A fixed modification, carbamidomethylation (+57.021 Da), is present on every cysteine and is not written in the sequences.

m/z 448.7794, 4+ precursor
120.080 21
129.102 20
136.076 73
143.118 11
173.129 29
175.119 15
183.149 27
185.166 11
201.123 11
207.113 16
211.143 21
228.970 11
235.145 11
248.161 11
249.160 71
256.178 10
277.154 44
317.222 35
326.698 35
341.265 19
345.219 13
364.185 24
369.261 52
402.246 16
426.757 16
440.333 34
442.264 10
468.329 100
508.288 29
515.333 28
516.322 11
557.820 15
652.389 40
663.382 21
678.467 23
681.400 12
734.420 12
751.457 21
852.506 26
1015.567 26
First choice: RVIVPLVYTVHLLNR
Confidence: firm
Alternative assignments: none
Modified residues: none
Calculated monoisotopic mass: 1791.0883 Da
Error: +0.1 ppm
Explained intensity: 70%
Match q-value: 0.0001
Neutral mass: 1791.088 Da
Fragment matches:
120.080 21 b2-NH3 2+
129.102 20 unknown
136.076 73 imm. Y
143.118 11 unknown
173.129 29 int. TV-CO
175.119 15 y1
183.149 27 int. PL-CO
185.166 11 unknown
201.123 11 int. TV
207.113 16 unknown
211.143 21 int. PL
228.970 11 unknown
235.145 11 unknown
248.161 11 unknown
249.160 71 unknown
256.178 10 b2
277.154 44 unknown
317.222 35 unknown
326.698 35 y5 2+
341.265 19 a3
345.219 13 unknown
364.185 24 int. VYT
369.261 52 b3
402.246 16 y3
426.757 16 y7 2+
440.333 34 a4
442.264 10 y11 3+
468.329 100 b4
508.288 29 y8 2+
515.333 28 y4
516.322 11 unknown
557.820 15 y9 2+
652.389 40 y5
663.382 21 unknown
678.467 23 b6
681.400 12 unknown
734.420 12 unknown
751.457 21 y6
852.506 26 y7
1015.567 26 y8

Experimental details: Conditions of this sample: organism: Metallosphaera javensis; material: whole cells; treatment: none (host monoculture). The protease used was trypsin. Precursors were fragmented using HCD; instrument: Orbitrap Exploris 480.